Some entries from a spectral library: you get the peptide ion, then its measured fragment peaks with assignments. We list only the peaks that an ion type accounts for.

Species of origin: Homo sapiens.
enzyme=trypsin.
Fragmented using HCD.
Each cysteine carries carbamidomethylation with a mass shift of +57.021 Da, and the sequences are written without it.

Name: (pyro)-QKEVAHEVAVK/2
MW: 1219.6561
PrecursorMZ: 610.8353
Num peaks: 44
110.0716 15 Imm-H
129.1026 80 y1-H2O
130.0866 48 y1-NH3
147.1131 90 y1
209.1033 7 internal-AH
222.1239 22 b2-H2O
228.1708 4 y2-H2O
240.1346 57 b2
246.1815 34 y2
267.1087 8 internal-HE
300.1552 8 internal-EVA
317.2191 27 y3
338.1463 13 internal-AHE
341.6985 4 y6(2+)
348.1656 7 internal-HEV-H2O
351.1668 37 b3-H2O
366.1791 8 internal-HEV
369.1765 51 b3
403.1950 4 b7(2+)
416.2879 27 y4
437.2144 27 internal-EVAH
452.7325 13 b8(2+)
468.2469 31 b4
482.2651 9 y9-H2O(2+)
488.2500 19 b9(2+)
491.2713 11 y9(2+)
511.2870 15 a5
537.7839 4 b10(2+)
539.2832 17 b5
545.3301 27 y5
601.8319 19 precursor-H2O(2+)
648.3469 17 a6
676.3423 33 b6
682.3888 69 y6
753.4268 100 y7
777.3899 7 a7
805.3850 31 b7
852.4921 39 y8
904.4527 30 b8
947.4960 10 a9
975.4925 78 b9
981.5399 21 y9
1046.5668 8 a10
1074.5570 62 b10
Match confidence: 99%